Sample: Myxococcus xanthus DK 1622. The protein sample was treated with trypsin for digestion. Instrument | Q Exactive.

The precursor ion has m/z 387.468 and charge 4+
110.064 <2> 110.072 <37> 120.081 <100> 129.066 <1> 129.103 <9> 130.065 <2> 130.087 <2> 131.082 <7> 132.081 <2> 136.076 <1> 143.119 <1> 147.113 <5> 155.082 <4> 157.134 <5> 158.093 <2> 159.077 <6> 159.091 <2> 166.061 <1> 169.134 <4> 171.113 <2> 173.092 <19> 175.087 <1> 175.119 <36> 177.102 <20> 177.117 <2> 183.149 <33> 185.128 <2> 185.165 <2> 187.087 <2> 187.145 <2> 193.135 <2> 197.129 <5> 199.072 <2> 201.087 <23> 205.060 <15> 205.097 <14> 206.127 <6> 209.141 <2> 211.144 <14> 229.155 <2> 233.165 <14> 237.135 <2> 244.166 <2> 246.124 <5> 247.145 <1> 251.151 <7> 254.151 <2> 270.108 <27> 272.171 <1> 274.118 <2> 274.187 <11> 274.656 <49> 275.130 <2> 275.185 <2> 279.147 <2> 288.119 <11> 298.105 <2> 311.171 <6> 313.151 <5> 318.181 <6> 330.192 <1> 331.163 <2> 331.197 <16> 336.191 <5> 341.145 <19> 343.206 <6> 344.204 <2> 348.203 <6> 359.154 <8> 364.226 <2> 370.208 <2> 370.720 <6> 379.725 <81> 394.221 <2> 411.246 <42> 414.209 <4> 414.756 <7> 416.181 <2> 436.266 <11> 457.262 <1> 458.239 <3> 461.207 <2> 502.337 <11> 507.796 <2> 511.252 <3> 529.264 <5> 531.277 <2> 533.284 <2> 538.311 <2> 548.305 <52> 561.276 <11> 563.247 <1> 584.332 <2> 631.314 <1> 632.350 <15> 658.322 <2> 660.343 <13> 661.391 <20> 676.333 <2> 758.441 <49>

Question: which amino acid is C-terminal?
Arginine [R].

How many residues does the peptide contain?
It has 14 residues.

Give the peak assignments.
175.119 → y1
274.187 → y2
411.246 → y3
206.127 → y3^2
548.305 → y4
274.656 → y4^2
661.391 → y5
331.197 → y5^2
758.441 → y6
379.725 → y6^2
436.266 → y7^2
538.311 → y9^2
201.087 → b2
288.119 → b3
359.154 → b4
529.264 → b6
676.333 → b7
158.093 → y1-NH3
394.221 → y3-NH3
531.277 → y4-NH3
270.108 → b3-H2O
341.145 → b4-H2O
511.252 → b6-H2O
658.322 → b7-H2O
173.092 → a2
331.163 → a4
131.082 → int. SA-CO
143.119 → int. LG-CO
157.134 → int. AL-CO
159.077 → int. SA
171.113 → int. LG
177.102 → int. GF-CO
183.149 → int. IP-CO
185.128 → int. AL
205.097 → int. GF
209.141 → int. HV-CO
211.144 → int. IP
237.135 → int. HV
251.151 → int. LH
318.181 → int. LGF
348.203 → int. PLH
584.332 → int. PLHHV
110.072 → immonium H
120.081 → immonium F

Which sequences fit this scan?
AESALGFIPLHHVR
Confidence: secure

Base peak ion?
The m/z 120.081 peak is immonium F, meaning the immonium ion of phenylalanine.